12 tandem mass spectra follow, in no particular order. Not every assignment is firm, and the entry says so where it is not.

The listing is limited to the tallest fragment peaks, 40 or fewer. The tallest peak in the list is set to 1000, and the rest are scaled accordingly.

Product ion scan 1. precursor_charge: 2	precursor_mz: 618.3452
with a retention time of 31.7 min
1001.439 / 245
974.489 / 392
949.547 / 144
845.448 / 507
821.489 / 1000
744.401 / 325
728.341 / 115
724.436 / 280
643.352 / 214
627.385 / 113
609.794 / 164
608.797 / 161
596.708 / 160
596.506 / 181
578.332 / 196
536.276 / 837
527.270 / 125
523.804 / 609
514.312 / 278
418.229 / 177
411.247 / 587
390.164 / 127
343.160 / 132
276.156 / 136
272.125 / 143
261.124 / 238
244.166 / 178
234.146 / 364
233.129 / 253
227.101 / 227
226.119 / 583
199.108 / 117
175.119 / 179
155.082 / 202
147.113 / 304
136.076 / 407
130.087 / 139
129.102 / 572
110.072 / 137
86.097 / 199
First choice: TSPGAPPPASKPK as its M+1 isotope (0.99)
Interpreted peaks:
1001.439 / 245 <?>
974.489 / 392 <b(11)-NH3+>
949.547 / 144 <y(10)+>
845.448 / 507 <?>
821.489 / 1000 <y(8)+>
744.401 / 325 <?>
728.341 / 115 <?>
724.436 / 280 <y(7)+>
643.352 / 214 <?>
627.385 / 113 <y(6)+>
609.794 / 164 <?>
608.797 / 161 <?>
596.708 / 160 <?>
596.506 / 181 <?>
578.332 / 196 <internal PPPASK>
536.276 / 837 <b(12)-NH3++>
527.270 / 125 <?>
523.804 / 609 <y(11)++>
514.312 / 278 <?>
418.229 / 177 <?>
411.247 / 587 <y(8)++>
390.164 / 127 <?>
343.160 / 132 <b(4)+>
276.156 / 136 <?>
272.125 / 143 <?>
261.124 / 238 <?>
244.166 / 178 <y(2)+>
234.146 / 364 <?>
233.129 / 253 <?>
227.101 / 227 <?>
226.119 / 583 <internal PGA>
199.108 / 117 <?>
175.119 / 179 <?>
155.082 / 202 <internal PG>
147.113 / 304 <y(1)+>
136.076 / 407 <?>
130.087 / 139 <y(1)-NH3+>
129.102 / 572 <y(1)-H2O+>
110.072 / 137 <?>
86.097 / 199 <?>

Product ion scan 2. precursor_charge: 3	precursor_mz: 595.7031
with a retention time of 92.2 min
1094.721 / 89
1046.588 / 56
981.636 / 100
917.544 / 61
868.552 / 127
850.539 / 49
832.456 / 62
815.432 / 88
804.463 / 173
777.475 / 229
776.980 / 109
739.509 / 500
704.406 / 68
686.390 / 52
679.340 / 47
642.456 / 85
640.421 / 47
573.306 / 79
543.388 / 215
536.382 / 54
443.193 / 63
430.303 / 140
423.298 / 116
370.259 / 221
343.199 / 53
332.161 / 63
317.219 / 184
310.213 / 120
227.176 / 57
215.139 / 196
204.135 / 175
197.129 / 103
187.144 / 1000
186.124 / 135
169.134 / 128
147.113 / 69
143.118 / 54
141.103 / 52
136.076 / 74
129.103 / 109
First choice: unassigned

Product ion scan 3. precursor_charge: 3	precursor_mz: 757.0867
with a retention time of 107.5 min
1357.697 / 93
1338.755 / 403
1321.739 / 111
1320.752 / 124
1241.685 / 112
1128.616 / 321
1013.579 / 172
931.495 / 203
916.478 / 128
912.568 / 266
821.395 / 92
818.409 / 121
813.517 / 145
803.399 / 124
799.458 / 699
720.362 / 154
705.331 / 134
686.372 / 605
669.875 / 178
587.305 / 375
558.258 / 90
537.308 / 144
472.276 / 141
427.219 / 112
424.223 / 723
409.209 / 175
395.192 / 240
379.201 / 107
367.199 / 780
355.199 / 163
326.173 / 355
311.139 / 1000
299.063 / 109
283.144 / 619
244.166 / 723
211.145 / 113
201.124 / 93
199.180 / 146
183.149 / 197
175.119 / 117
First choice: YFILPD(-h2o)SLPLDTLLVDVEPK (0.60); YFILPDS(-h2o)LPLDTLLVDVEPK (0.25); something unlisted (0.15)
Interpreted peaks under the best match:
1357.697 / 93 <b(12)+>
1338.755 / 403 <y(12)+>
1321.739 / 111 <?>
1320.752 / 124 <y(12)-H2O+>
1241.685 / 112 <?>
1128.616 / 321 <y(10)+>
1013.579 / 172 <y(9)+>
931.495 / 203 <b(8)+>
916.478 / 128 <?>
912.568 / 266 <?>
821.395 / 92 <?>
818.409 / 121 <b(7)+>
813.517 / 145 <?>
803.399 / 124 <?>
799.458 / 699 <y(7)+>
720.362 / 154 <?>
705.331 / 134 <?>
686.372 / 605 <y(6)+>
669.875 / 178 <y(12)++>
587.305 / 375 <y(5)+>
558.258 / 90 <?>
537.308 / 144 <b(4)+>
472.276 / 141 <y(4)+>
427.219 / 112 <internal PLDT>
424.223 / 723 <b(3)+>
409.209 / 175 <?>
395.192 / 240 <internal LPD(-h2o)S>
379.201 / 107 <?>
367.199 / 780 <?>
355.199 / 163 <y(3)-H2O+>
326.173 / 355 <internal PLD>
311.139 / 1000 <b(2)+>
299.063 / 109 <?>
283.144 / 619 <a(2)+>
244.166 / 723 <y(2)+>
211.145 / 113 <internal LP>
201.124 / 93 <internal SL>
199.180 / 146 <?>
183.149 / 197 <internal LP-CO>
175.119 / 117 <?>

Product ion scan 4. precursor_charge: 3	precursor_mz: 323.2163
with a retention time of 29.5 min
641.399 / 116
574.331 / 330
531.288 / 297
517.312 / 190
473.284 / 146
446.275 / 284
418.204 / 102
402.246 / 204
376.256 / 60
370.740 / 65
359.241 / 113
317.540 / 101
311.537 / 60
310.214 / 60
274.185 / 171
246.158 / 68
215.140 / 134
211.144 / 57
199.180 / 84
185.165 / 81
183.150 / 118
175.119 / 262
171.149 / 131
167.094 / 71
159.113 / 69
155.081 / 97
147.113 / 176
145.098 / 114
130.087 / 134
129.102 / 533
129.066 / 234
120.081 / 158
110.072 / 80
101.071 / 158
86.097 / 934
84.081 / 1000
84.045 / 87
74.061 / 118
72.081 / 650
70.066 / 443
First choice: KVVVS(-h2o)PTKK (0.40); KVVVSPT(-h2o)KK (0.10); something unlisted (0.50)
Interpreted peaks under the best match:
641.399 / 116 <y(6)+>
574.331 / 330 <?>
531.288 / 297 <?>
517.312 / 190 <?>
473.284 / 146 <?>
446.275 / 284 <?>
418.204 / 102 <?>
402.246 / 204 <?>
376.256 / 60 <y(3)+>
370.740 / 65 <y(7)++>
359.241 / 113 <?>
317.540 / 101 <precursor-NH3+++>
311.537 / 60 <?>
310.214 / 60 <b(3)-NH3+>
274.185 / 171 <?>
246.158 / 68 <?>
215.140 / 134 <?>
211.144 / 57 <b(2)-NH3+>
199.180 / 84 <?>
185.165 / 81 <?>
183.150 / 118 <?>
175.119 / 262 <?>
171.149 / 131 <?>
167.094 / 71 <?>
159.113 / 69 <?>
155.081 / 97 <?>
147.113 / 176 <y(1)+>
145.098 / 114 <?>
130.087 / 134 <y(1)-NH3+>
129.102 / 533 <y(1)-H2O+>
129.066 / 234 <?>
120.081 / 158 <?>
110.072 / 80 <?>
101.071 / 158 <?>
86.097 / 934 <?>
84.081 / 1000 <immonium K-NH3>
84.045 / 87 <?>
74.061 / 118 <y(1)++>
72.081 / 650 <immonium V>
70.066 / 443 <immonium P>

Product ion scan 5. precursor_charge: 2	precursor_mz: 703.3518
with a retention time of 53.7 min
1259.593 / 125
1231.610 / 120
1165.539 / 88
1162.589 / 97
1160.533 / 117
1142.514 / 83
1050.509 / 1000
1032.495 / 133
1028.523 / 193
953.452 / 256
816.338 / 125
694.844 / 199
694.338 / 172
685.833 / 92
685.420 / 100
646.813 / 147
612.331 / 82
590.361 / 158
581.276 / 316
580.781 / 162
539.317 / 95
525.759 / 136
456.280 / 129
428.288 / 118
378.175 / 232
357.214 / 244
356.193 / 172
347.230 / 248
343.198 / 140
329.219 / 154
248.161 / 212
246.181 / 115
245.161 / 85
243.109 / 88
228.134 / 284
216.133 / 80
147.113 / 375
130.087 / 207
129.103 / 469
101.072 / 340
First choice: LNQPPEDGISSVK + a sodium ion in place of a proton (+21.982 Da) (site open) (0.90)
Interpreted peaks:
1259.593 / 125 <b(12)+>
1231.610 / 120 <?>
1165.539 / 88 <?>
1162.589 / 97 <?>
1160.533 / 117 <b(11)+>
1142.514 / 83 <b(11)-H2O+>
1050.509 / 1000 <y(10)+>
1032.495 / 133 <y(10)-H2O+>
1028.523 / 193 <?>
953.452 / 256 <y(9)+>
816.338 / 125 <?>
694.844 / 199 <precursor-NH3++>
694.338 / 172 <precursor-H2O++>
685.833 / 92 <?>
685.420 / 100 <?>
646.813 / 147 <y(12)++>
612.331 / 82 <?>
590.361 / 158 <y(6)+>
581.276 / 316 <y(11)-NH3++>
580.781 / 162 <y(11)-H2O++>
539.317 / 95 <?>
525.759 / 136 <y(10)++>
456.280 / 129 <?>
428.288 / 118 <?>
378.175 / 232 <?>
357.214 / 244 <?>
356.193 / 172 <b(3)+>
347.230 / 248 <?>
343.198 / 140 <?>
329.219 / 154 <?>
248.161 / 212 <?>
246.181 / 115 <y(2)+>
245.161 / 85 <?>
243.109 / 88 <internal NQ>
228.134 / 284 <b(2)+>
216.133 / 80 <?>
147.113 / 375 <y(1)+>
130.087 / 207 <y(1)-NH3+>
129.103 / 469 <y(1)-H2O+>
101.072 / 340 <immonium Q>

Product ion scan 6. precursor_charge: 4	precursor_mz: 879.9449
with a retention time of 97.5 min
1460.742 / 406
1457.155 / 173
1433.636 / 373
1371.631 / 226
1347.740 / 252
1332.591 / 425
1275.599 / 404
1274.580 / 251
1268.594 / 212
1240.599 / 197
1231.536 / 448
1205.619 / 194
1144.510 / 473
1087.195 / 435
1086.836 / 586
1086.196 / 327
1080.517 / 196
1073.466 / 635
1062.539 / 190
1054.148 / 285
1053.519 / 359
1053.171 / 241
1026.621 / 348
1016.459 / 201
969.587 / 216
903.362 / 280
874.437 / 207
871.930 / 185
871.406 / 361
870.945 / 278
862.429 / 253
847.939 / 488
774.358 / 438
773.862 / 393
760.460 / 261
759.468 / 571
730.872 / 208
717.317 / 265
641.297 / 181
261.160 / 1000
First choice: LFVGGLNFNTDEQALEDHFSSFGPISEVVVVK + a sodium ion in place of a proton (+21.982 Da) (site open) (0.40); something unlisted (0.60)
Interpreted peaks:
1460.742 / 406 <?>
1457.155 / 173 <y(26)-NH3++>
1433.636 / 373 <?>
1371.631 / 226 <?>
1347.740 / 252 <y(13)+>
1332.591 / 425 <?>
1275.599 / 404 <?>
1274.580 / 251 <b(23)++>
1268.594 / 212 <?>
1240.599 / 197 <?>
1231.536 / 448 <?>
1205.619 / 194 <?>
1144.510 / 473 <?>
1087.195 / 435 <?>
1086.836 / 586 <?>
1086.196 / 327 <y(30)+++>
1080.517 / 196 <?>
1073.466 / 635 <?>
1062.539 / 190 <?>
1054.148 / 285 <?>
1053.519 / 359 <?>
1053.171 / 241 <y(29)+++>
1026.621 / 348 <y(10)+>
1016.459 / 201 <?>
969.587 / 216 <y(9)+>
903.362 / 280 <?>
874.437 / 207 <?>
871.930 / 185 <?>
871.406 / 361 <?>
870.945 / 278 <?>
862.429 / 253 <?>
847.939 / 488 <?>
774.358 / 438 <?>
773.862 / 393 <?>
760.460 / 261 <?>
759.468 / 571 <y(7)+>
730.872 / 208 <?>
717.317 / 265 <?>
641.297 / 181 <?>
261.160 / 1000 <b(2)+>

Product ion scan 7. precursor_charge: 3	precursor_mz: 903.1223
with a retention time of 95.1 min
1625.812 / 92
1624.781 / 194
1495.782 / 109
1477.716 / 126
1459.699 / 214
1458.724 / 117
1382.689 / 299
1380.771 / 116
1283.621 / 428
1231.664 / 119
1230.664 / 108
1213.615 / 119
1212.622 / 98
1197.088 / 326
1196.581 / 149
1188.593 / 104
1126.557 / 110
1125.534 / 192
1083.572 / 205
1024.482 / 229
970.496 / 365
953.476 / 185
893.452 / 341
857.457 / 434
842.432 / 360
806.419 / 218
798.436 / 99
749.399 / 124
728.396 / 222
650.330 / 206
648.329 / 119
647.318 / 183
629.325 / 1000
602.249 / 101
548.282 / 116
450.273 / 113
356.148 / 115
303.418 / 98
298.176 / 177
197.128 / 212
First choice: not identified

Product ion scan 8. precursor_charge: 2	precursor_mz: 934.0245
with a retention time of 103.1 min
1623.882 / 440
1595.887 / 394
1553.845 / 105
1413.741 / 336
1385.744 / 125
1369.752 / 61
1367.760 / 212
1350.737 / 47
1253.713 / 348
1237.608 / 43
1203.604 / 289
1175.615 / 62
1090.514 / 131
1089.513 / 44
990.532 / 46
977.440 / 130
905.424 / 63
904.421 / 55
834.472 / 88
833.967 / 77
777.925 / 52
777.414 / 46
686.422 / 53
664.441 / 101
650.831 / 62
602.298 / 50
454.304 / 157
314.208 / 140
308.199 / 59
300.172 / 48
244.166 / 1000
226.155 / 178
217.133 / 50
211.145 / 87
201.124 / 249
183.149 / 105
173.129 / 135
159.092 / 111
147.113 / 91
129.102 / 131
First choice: TVLWNPEDLIPLPIPK plus a sodium ion in place of a proton (+21.982 Da), site not determined (0.90)
Interpreted peaks:
1623.882 / 440 <b(14)+>
1595.887 / 394 <a(14)+>
1553.845 / 105 <y(13)+>
1413.741 / 336 <b(12)+>
1385.744 / 125 <a(12)+>
1369.752 / 61 <?>
1367.760 / 212 <y(12)+>
1350.737 / 47 <y(12)-NH3+>
1253.713 / 348 <y(11)+>
1237.608 / 43 <?>
1203.604 / 289 <b(10)+>
1175.615 / 62 <a(10)+>
1090.514 / 131 <b(9)+>
1089.513 / 44 <?>
990.532 / 46 <?>
977.440 / 130 <b(8)+>
905.424 / 63 <?>
904.421 / 55 <?>
834.472 / 88 <y(14)++ M+1>
833.967 / 77 <y(14)++>
777.925 / 52 <?>
777.414 / 46 <?>
686.422 / 53 <?>
664.441 / 101 <y(6)+>
650.831 / 62 <?>
602.298 / 50 <?>
454.304 / 157 <y(4)+>
314.208 / 140 <b(3)+>
308.199 / 59 <internal PLP>
300.172 / 48 <internal LW>
244.166 / 1000 <y(2)+>
226.155 / 178 <y(2)-H2O+>
217.133 / 50 <?>
211.145 / 87 <internal IP>
201.124 / 249 <b(2)+>
183.149 / 105 <internal IP-CO>
173.129 / 135 <a(2)+>
159.092 / 111 <immonium W>
147.113 / 91 <y(1)+>
129.102 / 131 <y(1)-H2O+>

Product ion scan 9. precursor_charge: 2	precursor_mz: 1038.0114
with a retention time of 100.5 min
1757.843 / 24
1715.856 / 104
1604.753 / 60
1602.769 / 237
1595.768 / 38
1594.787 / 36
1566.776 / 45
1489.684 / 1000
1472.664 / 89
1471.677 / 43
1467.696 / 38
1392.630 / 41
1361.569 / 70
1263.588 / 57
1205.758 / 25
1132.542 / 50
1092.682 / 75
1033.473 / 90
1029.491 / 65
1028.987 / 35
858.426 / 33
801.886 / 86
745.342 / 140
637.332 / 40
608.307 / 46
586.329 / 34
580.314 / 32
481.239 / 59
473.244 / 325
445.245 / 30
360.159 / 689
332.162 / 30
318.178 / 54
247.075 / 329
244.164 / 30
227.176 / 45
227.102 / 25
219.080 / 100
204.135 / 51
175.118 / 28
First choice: no reliable match

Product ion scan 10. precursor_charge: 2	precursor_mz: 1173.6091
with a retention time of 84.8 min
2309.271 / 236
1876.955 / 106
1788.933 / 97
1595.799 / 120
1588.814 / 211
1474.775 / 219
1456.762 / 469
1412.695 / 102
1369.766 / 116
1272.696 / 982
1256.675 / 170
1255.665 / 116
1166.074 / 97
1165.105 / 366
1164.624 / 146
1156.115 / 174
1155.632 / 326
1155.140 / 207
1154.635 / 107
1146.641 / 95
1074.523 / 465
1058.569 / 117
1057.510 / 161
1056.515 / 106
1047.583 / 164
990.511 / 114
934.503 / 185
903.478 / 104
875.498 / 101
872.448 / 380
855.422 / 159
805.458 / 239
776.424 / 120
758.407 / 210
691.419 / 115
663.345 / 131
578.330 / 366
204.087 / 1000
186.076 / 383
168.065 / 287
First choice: KVNESSLNW(ox)PQLENIGNFIK (0.40); something unlisted (0.60)
Interpreted peaks:
2309.271 / 236 <?>
1876.955 / 106 <?>
1788.933 / 97 <y(15)+>
1595.799 / 120 <?>
1588.814 / 211 <y(13)+>
1474.775 / 219 <y(12)+>
1456.762 / 469 <y(12)-H2O+>
1412.695 / 102 <?>
1369.766 / 116 <?>
1272.696 / 982 <y(11)+>
1256.675 / 170 <y(11)-NH3+ M+1>
1255.665 / 116 <y(11)-NH3+>
1166.074 / 97 <?>
1165.105 / 366 <precursor-NH3++>
1164.624 / 146 <?>
1156.115 / 174 <?>
1155.632 / 326 <?>
1155.140 / 207 <?>
1154.635 / 107 <?>
1146.641 / 95 <?>
1074.523 / 465 <b(9)+>
1058.569 / 117 <?>
1057.510 / 161 <?>
1056.515 / 106 <b(9)-H2O+>
1047.583 / 164 <y(9)+>
990.511 / 114 <?>
934.503 / 185 <y(8)+>
903.478 / 104 <?>
875.498 / 101 <?>
872.448 / 380 <b(8)+>
855.422 / 159 <b(8)-NH3+>
805.458 / 239 <y(7)+>
776.424 / 120 <?>
758.407 / 210 <b(7)+>
691.419 / 115 <y(6)+>
663.345 / 131 <?>
578.330 / 366 <y(5)+>
204.087 / 1000 <?>
186.076 / 383 <?>
168.065 / 287 <?>

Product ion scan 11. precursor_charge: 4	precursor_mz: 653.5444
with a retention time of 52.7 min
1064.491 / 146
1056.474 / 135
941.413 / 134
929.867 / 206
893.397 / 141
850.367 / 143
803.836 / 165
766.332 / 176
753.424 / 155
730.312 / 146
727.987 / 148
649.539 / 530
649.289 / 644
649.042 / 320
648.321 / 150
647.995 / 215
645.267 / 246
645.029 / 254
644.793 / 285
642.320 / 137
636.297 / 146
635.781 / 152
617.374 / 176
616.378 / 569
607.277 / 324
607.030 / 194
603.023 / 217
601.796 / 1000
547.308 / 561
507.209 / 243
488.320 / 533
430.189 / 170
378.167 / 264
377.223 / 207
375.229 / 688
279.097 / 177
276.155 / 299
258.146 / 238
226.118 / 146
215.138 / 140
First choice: ADKDYHFKVDNDENEHQLSLR and a calcium ion in place of two protons (+37.947 Da), position not fixed by the fragments (0.40); something unlisted (0.60)
Interpreted peaks:
1064.491 / 146 <?>
1056.474 / 135 <?>
941.413 / 134 <y(15)++>
929.867 / 206 <b(15)++>
893.397 / 141 <?>
850.367 / 143 <?>
803.836 / 165 <y(13)++>
766.332 / 176 <y(18)+++>
753.424 / 155 <y(6)+>
730.312 / 146 <b(6)+>
727.987 / 148 <y(17)+++>
649.539 / 530 <precursor-NH3++++ M+1>
649.289 / 644 <precursor-NH3++++>
649.042 / 320 <precursor-H2O++++>
648.321 / 150 <?>
647.995 / 215 <?>
645.267 / 246 <?>
645.029 / 254 <?>
644.793 / 285 <?>
642.320 / 137 <?>
636.297 / 146 <?>
635.781 / 152 <y(20)++++>
617.374 / 176 <?>
616.378 / 569 <y(5)+>
607.277 / 324 <?>
607.030 / 194 <?>
603.023 / 217 <?>
601.796 / 1000 <?>
547.308 / 561 <?>
507.209 / 243 <?>
488.320 / 533 <y(4)+>
430.189 / 170 <b(4)+>
378.167 / 264 <?>
377.223 / 207 <y(6)++>
375.229 / 688 <y(3)+>
279.097 / 177 <?>
276.155 / 299 <?>
258.146 / 238 <?>
226.118 / 146 <?>
215.138 / 140 <?>

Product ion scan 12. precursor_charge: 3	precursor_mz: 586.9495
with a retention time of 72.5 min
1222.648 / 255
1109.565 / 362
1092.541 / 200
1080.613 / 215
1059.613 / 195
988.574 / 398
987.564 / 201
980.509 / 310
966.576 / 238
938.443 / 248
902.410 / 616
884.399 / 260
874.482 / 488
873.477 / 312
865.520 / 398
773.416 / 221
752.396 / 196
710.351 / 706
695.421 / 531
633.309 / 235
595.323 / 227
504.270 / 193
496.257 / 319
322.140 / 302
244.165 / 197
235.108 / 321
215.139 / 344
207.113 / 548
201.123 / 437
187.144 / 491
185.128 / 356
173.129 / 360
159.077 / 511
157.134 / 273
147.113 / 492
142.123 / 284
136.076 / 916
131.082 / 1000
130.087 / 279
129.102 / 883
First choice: KFGYVDFES(-h2o)AEDLEK (0.45); KFGYVDFE(-h2o)SAEDLEK (0.40); something unlisted (0.15)
Interpreted peaks under the best match:
1222.648 / 255 <?>
1109.565 / 362 <?>
1092.541 / 200 <?>
1080.613 / 215 <?>
1059.613 / 195 <?>
988.574 / 398 <?>
987.564 / 201 <?>
980.509 / 310 <?>
966.576 / 238 <?>
938.443 / 248 <?>
902.410 / 616 <y(8)+>
884.399 / 260 <y(8)-H2O+>
874.482 / 488 <?>
873.477 / 312 <?>
865.520 / 398 <?>
773.416 / 221 <?>
752.396 / 196 <?>
710.351 / 706 <b(6)+>
695.421 / 531 <?>
633.309 / 235 <y(5)+>
595.323 / 227 <b(5)+>
504.270 / 193 <y(4)+>
496.257 / 319 <b(4)+>
322.140 / 302 <?>
244.165 / 197 <?>
235.108 / 321 <?>
215.139 / 344 <?>
207.113 / 548 <?>
201.123 / 437 <?>
187.144 / 491 <?>
185.128 / 356 <?>
173.129 / 360 <?>
159.077 / 511 <?>
157.134 / 273 <?>
147.113 / 492 <y(1)+>
142.123 / 284 <?>
136.076 / 916 <immonium Y>
131.082 / 1000 <?>
130.087 / 279 <y(1)-NH3+>
129.102 / 883 <y(1)-H2O+>

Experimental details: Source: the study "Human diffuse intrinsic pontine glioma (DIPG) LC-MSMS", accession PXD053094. The sample was prepared from Homo sapiens. The sample: material: anti-Flag immunoprecipitate from whole-cell lysate; extract: Flag affinity pull-down, SDS-PAGE gel bands. Enzymatic digestion was performed using trypsin. Instrument: Q Exactive HF; fragmentation: HCD.